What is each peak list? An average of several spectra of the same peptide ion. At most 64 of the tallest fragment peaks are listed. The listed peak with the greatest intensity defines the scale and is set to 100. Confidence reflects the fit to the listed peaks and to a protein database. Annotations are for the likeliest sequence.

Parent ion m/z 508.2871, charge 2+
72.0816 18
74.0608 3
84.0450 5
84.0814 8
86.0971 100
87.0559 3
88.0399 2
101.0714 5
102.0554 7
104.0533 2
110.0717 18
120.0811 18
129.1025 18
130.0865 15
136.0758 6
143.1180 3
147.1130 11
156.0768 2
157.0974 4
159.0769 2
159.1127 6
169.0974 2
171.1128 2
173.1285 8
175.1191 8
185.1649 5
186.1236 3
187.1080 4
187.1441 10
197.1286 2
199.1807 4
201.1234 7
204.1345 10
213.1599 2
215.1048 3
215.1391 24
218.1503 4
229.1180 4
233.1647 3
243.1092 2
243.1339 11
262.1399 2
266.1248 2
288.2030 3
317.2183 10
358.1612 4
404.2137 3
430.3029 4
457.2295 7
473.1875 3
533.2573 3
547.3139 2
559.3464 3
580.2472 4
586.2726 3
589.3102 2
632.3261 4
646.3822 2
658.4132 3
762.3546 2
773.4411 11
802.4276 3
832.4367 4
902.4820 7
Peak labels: 147.1130: y1 +K, 204.1345: y2 +G, 317.2183: y3 +I, 430.3029: y4 +I, 559.3464: y5 +E, 658.4132: y6 +V, 773.4411: y7 +D, 902.4820: y8 +E, 243.1339: b2 +IE, 358.1612: b3 +D, 457.2295: b4 +V, 586.2726: b5 +E, 129.1025: y1-H2O, 130.0865: y1-NH3, 186.1236: y2-H2O, 187.1080: y2-NH3, 215.1391: a2, 143.1180: internal IG-CO, 171.1128: internal IG, 201.1234: internal VE-CO, 215.1048: internal DV, 229.1180: internal VE, 473.1875: internal EDVE, 72.0816: V immonium, 84.0450: E-H2O immonium, 84.0814: K-NH3 immonium, 86.0971: L/I immonium, 88.0399: D immonium, 102.0554: E immonium
Top hit: IEDVEIIGK (0.99)
PTMs: none; Bonds covered: 8 of 8; Order not fixed by the main ion series: none

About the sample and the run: Sample: Escherichia coli. MS2 fragmentation method: HCD.